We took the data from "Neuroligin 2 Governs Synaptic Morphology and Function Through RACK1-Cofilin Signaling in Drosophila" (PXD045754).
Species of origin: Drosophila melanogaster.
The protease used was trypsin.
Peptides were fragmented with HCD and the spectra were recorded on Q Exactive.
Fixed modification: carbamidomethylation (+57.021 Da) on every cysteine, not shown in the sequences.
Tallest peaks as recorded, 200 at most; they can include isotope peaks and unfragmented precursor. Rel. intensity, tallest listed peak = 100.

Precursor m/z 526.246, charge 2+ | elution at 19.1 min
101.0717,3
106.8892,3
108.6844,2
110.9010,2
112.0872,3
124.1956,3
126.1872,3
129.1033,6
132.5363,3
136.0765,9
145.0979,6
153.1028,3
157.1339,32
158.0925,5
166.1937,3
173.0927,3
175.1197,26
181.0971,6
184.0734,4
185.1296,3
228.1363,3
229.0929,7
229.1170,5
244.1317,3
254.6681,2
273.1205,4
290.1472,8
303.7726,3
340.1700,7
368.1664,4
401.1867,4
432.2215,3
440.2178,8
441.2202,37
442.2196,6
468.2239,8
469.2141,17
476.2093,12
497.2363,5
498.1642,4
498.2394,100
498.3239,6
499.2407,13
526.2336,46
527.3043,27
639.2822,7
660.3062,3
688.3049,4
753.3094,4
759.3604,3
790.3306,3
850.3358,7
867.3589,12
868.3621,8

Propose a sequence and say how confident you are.
AINNYGEDR
Estimated confidence: high, 99%
Other candidates: -

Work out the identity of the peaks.
157.1339 = a2, 175.1197 = y1, 476.2093 = y4, 867.3589 = y7, 136.0765 = immonium Y, 868.3621 = y7 13C, 290.1472 = y2, 850.3358 = y7-NH3, 639.2822 = y5, 158.0925 = y1-NH3, 273.1205 = y2-NH3, 753.3094 = y6, 401.1867 = y3-H2O, 112.0872 = immonium R-NH3, 185.1296 = b2

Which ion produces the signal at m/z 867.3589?
m/z 867.3589 is y7: the last 7 residues (NNYGEDR), charge 1+.

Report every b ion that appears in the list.
b2.

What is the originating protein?
Titin (sls, Q9I7U4), residues 3887 to 3895 (other genes whose proteins hold it: 1).